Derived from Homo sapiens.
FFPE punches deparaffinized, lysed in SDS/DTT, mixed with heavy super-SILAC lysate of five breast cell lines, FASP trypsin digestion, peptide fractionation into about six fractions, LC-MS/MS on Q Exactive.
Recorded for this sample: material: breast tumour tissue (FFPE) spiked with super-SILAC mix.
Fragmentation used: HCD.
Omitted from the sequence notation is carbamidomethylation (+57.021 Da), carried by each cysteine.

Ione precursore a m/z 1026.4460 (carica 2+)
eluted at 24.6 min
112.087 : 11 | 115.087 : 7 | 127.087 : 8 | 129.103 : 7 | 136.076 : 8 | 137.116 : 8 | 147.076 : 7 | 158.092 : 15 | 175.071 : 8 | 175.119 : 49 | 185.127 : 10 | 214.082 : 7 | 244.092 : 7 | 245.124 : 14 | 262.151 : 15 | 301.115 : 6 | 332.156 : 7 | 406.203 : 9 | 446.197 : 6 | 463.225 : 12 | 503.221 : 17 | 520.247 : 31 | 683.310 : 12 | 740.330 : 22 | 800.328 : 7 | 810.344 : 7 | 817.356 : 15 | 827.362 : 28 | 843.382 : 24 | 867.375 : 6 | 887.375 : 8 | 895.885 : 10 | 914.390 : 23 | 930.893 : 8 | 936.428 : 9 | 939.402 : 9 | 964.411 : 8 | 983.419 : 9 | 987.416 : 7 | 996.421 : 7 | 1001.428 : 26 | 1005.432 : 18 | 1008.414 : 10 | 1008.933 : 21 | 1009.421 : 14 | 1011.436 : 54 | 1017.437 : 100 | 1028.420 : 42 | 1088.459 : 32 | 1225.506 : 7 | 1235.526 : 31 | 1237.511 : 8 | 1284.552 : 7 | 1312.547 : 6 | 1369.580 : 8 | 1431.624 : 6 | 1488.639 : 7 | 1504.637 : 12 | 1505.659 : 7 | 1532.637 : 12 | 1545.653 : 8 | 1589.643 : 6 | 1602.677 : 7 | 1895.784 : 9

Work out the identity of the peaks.
y(1) = 175.12, y(2) = 262.15, y(4) = 406.20, y(5) = 463.23, y(6) = 520.25, y(7) = 683.31, y(8) = 740.33, y(9) = 827.36, y(10) = 914.39, y(11) = 1001.43, y(12) = 1088.46, y(13) = 1235.53, y(16) = 1505.66, y(20) 2+ = 867.38, b(2) = 175.07, b(11) = 817.36, b(12) = 964.41, b(15) = 1225.51, b(16) = 1312.55, b(17) = 1369.58, b(18) = 1532.64, b(19) = 1589.64, y(1)-NH3 = 158.09, y(2)-NH3 = 245.12, y(3)-NH3 = 332.16, y(5)-NH3 = 446.20, y(6)-NH3 = 503.22, y(9)-NH3 = 810.34, y(11)-H2O = 983.42, y(15)-NH3 = 1431.62, y(16)-NH3 = 1488.64, y(17)-NH3 = 1545.65, y(18)-NH3 = 1602.68, y(21)-NH3 2+ = 887.38, y(22)-NH3 2+ = 930.89, b(3)-H2O = 244.09, b(4)-H2O = 301.12, b(11)-NH3 = 800.33, a(2) = 147.08, a(12) = 936.43, a(16) = 1284.55, a(18) = 1504.64, prec-H2O 2+ = 1017.44, immonium R-NH3 = 112.09, immonium Y = 136.08

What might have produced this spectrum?
SSSGGGGGGGRFSSSSGYGGGSSR, probability 0.99

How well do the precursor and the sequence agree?
The m/z should be 1026.4417 in theory, so the error is +4.2 ppm.